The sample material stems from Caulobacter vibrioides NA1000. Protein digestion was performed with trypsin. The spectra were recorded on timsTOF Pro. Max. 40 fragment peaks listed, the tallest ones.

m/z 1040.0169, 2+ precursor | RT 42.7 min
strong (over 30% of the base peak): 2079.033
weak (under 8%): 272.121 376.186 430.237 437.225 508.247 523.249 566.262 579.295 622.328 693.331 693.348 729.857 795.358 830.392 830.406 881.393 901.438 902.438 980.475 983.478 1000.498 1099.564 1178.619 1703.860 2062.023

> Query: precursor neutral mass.
2078.019 Da = 2 × (m/z − 1.00728).

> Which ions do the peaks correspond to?
- y4, 508.247
- y5, 579.295
- y6, 693.331
- y7, 830.392
- y8, 901.438
- y9, 1000.498
- y10, 1099.564
- y16, 1703.860
- b3, 376.186
- b4, 523.249
- b5, 622.328
- b8, 881.393
- b9, 980.475
- b11, 1178.619
- y9-NH3, 983.478
- prec, 2079.033

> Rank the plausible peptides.
FLDFVGDSVVVAHNAAFDR
Probability: 99%

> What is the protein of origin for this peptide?
DNA polymerase III subunit epsilon (dnaQ, A0A0H3C3K6), residues 78 to 96.

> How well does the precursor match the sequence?
The calculated m/z comes out at 1040.0183, for an error of -1.4 ppm.

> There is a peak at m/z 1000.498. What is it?
mz=1000.498; ion=y9; description=the last 9 residues (VAHNAAFDR), charge 1+